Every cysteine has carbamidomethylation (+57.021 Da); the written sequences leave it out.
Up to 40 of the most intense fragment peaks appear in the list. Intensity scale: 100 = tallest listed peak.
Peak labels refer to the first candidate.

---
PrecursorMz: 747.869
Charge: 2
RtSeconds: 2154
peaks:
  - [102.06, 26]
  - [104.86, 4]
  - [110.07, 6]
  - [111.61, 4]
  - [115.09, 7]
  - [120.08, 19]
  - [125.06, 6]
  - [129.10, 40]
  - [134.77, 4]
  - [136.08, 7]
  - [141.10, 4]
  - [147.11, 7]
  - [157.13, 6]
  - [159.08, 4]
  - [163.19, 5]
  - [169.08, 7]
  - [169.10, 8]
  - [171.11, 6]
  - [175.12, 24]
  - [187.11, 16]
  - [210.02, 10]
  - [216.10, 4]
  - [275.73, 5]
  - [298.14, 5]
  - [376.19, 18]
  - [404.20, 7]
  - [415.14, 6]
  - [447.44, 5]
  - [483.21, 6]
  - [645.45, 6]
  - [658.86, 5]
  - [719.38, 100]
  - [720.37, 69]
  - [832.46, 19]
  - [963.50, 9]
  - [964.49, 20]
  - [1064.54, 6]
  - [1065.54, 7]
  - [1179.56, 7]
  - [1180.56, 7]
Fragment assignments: 175.12 y1 +R, 376.19 y3 +SN, 719.38 y6 +PFV, 832.46 y7 +L, 963.50 y8 +M, 1064.54 y9 +T, 1179.56 y10 +N[Deamidated], 187.11 b2 +VS, 169.10 b2-H2O, 298.14 b3-H2O, 102.06 Imm-E, 120.08 Imm-F, 1065.54 y9 isotope, 1180.56 y10 isotope
ID: VSEN[Deamidated]TMLPFVSNR
Confidence: firm, 99%
Calculated monoisotopic mass: 1493.7184 Da
Backbone bonds with an ion: 8 of 12
Source protein: Tektin-3 (TEKT3, Q9BXF9)
Location: 75-87
Taxon: Homo sapiens
Order taken from the database: V1-S2, P8-V10, S11-N12

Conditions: The sample originates from Homo sapiens. Recorded for this sample: material: ejaculated spermatozoa. Cleavage enzyme: trypsin. Fragmentation method: HCD.